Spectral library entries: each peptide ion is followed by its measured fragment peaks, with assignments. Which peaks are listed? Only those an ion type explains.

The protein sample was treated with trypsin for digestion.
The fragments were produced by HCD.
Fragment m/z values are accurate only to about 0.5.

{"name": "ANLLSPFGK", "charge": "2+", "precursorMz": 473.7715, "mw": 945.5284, "mass_to_charge": [120.04,129.09,147.10,169.04,186.05,204.09,351.11,448.22,449.34,535.29,536.17,648.32], "h": [43,23,17,32,99,40,25,100,16,76,11,25], "annotation": ["Imm-F","y(1)-H2O+","y(1)+","b(2)-NH3+","b(2)+","y(2)+","y(3)+","y(4)+","y(4)+ 13C","y(5)+","y(5)+ 13C","y(6)+"]}
How sure: very strong, 99%